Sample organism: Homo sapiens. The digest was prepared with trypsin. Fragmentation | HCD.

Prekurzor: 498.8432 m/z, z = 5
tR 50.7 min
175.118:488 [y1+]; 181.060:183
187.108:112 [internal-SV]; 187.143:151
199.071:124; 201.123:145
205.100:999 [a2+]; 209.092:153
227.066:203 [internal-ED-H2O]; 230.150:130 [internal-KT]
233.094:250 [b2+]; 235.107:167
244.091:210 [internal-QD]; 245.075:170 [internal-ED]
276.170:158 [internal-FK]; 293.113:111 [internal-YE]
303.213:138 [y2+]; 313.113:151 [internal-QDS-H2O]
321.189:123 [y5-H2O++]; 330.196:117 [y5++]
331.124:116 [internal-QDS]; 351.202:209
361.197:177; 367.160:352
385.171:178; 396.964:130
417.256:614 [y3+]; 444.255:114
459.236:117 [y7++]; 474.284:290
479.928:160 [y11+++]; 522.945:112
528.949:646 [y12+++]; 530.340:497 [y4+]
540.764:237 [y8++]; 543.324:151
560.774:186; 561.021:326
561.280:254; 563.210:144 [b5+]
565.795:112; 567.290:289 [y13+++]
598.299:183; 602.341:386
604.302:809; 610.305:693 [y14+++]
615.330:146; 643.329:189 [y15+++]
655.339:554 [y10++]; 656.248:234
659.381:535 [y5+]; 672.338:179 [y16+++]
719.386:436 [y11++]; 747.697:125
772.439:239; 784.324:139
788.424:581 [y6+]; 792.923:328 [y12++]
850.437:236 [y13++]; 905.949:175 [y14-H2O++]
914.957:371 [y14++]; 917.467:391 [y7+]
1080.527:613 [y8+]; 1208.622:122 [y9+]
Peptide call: TMQDSVEDFKTKYEEEINKR, probability 0.99
Mods: none; Formula: C106H168N28O39S; Monoisotopic mass: 2489.1744 Da; Error: +2.1 ppm; Explained intensity: 67%; Bond coverage: 17 of 19; Species: Homo sapiens; Observed mass: 2489.180 Da